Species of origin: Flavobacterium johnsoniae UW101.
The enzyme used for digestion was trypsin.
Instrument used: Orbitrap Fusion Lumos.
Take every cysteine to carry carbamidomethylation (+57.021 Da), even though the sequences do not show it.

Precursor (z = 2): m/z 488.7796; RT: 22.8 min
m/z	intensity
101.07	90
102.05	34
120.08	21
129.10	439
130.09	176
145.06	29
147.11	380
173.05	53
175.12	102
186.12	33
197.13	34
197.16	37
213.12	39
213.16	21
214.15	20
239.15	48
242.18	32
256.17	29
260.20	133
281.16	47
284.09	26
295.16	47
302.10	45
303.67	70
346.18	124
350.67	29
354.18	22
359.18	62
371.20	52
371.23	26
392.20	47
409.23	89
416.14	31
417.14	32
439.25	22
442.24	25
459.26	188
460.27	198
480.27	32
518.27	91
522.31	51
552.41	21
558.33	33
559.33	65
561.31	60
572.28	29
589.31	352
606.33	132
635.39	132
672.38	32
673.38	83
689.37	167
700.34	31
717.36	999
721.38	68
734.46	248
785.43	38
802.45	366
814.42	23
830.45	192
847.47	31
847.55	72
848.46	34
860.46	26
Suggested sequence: VRDFAQIK, 99%
Modifications: none
Molecular formula: C44H73N13O12
Precursor mass error: -5.6 ppm
Matched intensity: 63%
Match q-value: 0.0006
Protein match: Holliday junction branch migration complex subunit RuvB (ruvB, A5FJE5)
Neutral mass: 975.545 Da
Peak labels: 101.07 [imm. Q] | 120.08 [imm. F] | 129.10 [y1-H2O] | 130.09 [y1-NH3] | 147.11 [y1] | 239.15 [b2-NH3] | 242.18 [y2-H2O] | 256.17 [b2] | 260.20 [y2] | 295.16 [b5++] | 350.67 [b6-NH3++] | 354.18 [b3-NH3] | 359.18 [b6++] | 371.20 [b3] | 371.23 [y3-NH3] | 439.25 [y7++] | 480.27 [p-NH3++] | 518.27 [b4] | 561.31 [a5] | 572.28 [b5-NH3] | 589.31 [b5] | 689.37 [a6] | 700.34 [b6-NH3] | 717.36 [b6] | 721.38 [y6] | 802.45 [a7] | 830.45 [b7] | 860.46 [y7-NH3]
Another precursor seems to contribute: DGENVIGNR, charge 2, m/z 487.24; its peaks: 173.05 [b2] | 175.12 [y1] | 302.10 [b3] | 346.18 [y3] | 416.14 [b4] | 459.26 [y4] | 558.33 [y5]